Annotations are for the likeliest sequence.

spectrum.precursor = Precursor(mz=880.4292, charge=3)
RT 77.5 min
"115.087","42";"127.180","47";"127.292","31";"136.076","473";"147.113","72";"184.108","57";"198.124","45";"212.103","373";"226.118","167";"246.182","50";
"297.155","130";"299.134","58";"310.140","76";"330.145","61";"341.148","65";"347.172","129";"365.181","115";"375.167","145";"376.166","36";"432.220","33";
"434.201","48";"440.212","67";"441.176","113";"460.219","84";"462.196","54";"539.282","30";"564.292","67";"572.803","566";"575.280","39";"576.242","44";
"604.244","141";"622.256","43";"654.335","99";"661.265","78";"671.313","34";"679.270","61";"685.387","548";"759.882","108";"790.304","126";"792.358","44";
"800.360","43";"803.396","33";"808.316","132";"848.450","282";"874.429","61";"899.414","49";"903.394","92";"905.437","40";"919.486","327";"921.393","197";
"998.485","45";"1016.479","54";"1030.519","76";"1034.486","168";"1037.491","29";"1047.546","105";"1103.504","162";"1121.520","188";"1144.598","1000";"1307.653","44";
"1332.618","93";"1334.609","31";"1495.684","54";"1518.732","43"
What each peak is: 147.113 [y1 +K]; 246.182 [y2 +V]; 685.387 [y6]; 848.450 [y7 +Y]; 919.486 [y8 +A]; 1047.546 [y9 +Q]; 1144.598 [y10 +P]; 572.803 [y10++]; 1307.653 [y11 +Y]; 654.335 [y11++]; 759.882 [y13++ +PN]; 803.396 [y14++ +S]; 622.256 [b5]; 679.270 [b6 +G]; 808.316 [b7 +E]; 921.393 [b8 +I]; 1034.486 [b9 +L]; 1121.520 [b10 +S]; 1332.618 [b12 +PN]; 1495.684 [b13 +Y]; 1030.519 [y9-NH3]; 564.292 [y10-NH3++]; 310.140 [b3-H2O]; 441.176 [b4-H2O]; 604.244 [b5-H2O]; 661.265 [b6-H2O]; 790.304 [b7-H2O]; 903.394 [b8-H2O]; 1016.479 [b9-H2O]; 1103.504 [b10-H2O]; 874.429 [precursor-H2O+++]; 184.108 [internal PN-CO]; 198.124 [internal PQ-CO]; 212.103 [internal PN]; 226.118 [internal PQ]; 297.155 [internal PQA]; 299.134 [internal SPN]; 330.145 [internal PTM]; 341.148 [internal PNE]; 375.167 [internal PNY]; 440.212 [internal PNEV]; 460.219 [internal YPQA]; 462.196 [internal SPNY]; 539.282 [internal PNEVV]; 671.313 [internal PNYPQA]; 136.076 [immonium Y]
Match: EPTMYGEILSPNYPQAYPNEVVK
Certainty: firm
Other possibilities: nothing close
PTMs: none
Molecular formula: C120H179N27O38S
Precursor error: +1.2 ppm
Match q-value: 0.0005
Neutral mass: 2638.266 Da

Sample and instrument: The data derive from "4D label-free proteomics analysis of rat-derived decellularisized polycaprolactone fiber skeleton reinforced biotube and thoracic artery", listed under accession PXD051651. The specimen is from Rattus norvegicus. Conditions of this sample: material: decellularized polycaprolactone fiber reinforced biotube. Enzyme used for proteolysis: trypsin. How were the spectra acquired? On Orbitrap Fusion, using HCD.